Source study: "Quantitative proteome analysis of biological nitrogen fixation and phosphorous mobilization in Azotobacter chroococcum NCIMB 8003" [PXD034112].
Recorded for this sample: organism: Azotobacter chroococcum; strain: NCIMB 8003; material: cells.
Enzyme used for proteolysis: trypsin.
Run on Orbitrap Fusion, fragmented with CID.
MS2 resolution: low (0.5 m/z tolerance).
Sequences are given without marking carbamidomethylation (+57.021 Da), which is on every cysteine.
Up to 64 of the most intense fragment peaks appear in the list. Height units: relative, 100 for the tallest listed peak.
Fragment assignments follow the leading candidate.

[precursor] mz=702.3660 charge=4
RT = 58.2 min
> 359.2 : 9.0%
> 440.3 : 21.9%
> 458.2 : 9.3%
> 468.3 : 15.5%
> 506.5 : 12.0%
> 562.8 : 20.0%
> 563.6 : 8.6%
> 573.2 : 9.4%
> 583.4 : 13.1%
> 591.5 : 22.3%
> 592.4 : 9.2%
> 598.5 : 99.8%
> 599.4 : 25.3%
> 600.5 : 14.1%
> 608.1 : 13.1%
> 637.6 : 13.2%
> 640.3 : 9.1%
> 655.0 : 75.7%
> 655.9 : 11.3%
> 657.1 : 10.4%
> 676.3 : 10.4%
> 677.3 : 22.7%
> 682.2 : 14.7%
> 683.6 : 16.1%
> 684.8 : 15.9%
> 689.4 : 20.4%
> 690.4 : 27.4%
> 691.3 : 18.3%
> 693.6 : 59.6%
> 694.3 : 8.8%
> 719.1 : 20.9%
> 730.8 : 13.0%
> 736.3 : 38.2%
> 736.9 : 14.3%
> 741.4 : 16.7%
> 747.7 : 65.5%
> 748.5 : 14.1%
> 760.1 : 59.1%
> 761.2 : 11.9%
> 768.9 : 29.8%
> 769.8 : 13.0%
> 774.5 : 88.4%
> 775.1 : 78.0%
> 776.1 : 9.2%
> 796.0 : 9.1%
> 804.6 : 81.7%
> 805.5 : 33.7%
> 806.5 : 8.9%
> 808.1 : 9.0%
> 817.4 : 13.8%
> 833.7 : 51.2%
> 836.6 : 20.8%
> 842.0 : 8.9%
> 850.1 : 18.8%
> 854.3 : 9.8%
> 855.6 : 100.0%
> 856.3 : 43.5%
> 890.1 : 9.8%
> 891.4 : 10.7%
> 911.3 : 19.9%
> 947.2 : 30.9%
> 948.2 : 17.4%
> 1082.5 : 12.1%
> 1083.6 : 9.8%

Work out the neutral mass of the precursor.
The m/z less the proton mass (1.00728), all multiplied by 4, is 2805.435 Da.

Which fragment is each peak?
817.4 (y8) | 506.5 (y10^2 +GH) | 598.5 (y12^2 +AI) | 655.0 (y13^2 +I) | 690.4 (y14^2 +A) | 719.1 (y15^2 +G) | 747.7 (y16^2 +G) | 804.6 (y17^2 +N) | 854.3 (y18^2 +V) | 911.3 (y19^2 +N) | 736.3 (y23^3) | 774.5 (y24^3 +D) | 855.6 (y26^3 +GW) | 842.0 (b17^2) | 468.3 (b4-H2O) | 1082.5 (b10-H2O) | 1083.6 (b10-H2O iso1)

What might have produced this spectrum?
{"ELGWDASKVNVNGGAIAIGHPIGASGCR": "secure"}

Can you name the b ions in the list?
b17.

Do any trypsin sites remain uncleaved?
Yes; the enzyme missed 1, after K8.

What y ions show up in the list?
y8, y10, y12, y13, y14, y15, y16, y17, y18, y19, y23, y24 and y26.